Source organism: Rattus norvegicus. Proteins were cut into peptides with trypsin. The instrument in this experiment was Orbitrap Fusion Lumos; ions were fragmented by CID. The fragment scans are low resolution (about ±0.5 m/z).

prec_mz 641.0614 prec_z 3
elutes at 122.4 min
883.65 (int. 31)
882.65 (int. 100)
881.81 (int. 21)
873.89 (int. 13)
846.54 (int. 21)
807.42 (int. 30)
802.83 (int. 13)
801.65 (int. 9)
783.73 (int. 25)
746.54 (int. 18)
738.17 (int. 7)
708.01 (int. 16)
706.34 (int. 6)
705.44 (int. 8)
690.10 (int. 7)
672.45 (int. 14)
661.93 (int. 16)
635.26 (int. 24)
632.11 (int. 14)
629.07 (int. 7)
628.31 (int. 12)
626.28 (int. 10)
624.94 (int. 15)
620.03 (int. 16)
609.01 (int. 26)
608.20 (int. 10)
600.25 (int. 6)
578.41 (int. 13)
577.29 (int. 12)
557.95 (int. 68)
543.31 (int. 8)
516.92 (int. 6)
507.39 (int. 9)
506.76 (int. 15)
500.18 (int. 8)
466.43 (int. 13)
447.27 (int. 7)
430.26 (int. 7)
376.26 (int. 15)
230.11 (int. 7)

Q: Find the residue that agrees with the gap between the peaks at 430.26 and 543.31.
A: The distance between the peaks is 113.05, which fits the residue mass of leucine or isoleucine (L/I), 113.08.

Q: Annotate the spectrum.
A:
| m/z | ion |
|---|---|
| 376.26 | y1 |
| 507.39 | y2 |
| 578.41 | y3 |
| 807.42 | y5 |
| 690.10 | y8^2+ |
| 746.54 | y9^2+ |
| 802.83 | y10^2+ |
| 430.26 | b2 |
| 543.31 | b3 |
| 500.18 | b5^2+ |
| 557.95 | b6^2+ |
| 672.45 | b8^2+ |
| 708.01 | b9^2+ |
| 635.26 | prec-18^3+ |

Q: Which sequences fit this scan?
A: [TMT6plex]-SILVK[TMT6plex]DTQAMK[TMT6plex]
Reliability: 0.99

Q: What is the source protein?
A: Pyruvate carboxylase, mitochondrial (Pc, P52873), residues 1086 to 1096.

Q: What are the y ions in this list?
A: y1, y2, y3, y5, y8, y9 and y10.

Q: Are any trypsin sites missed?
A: 1, namely after K5.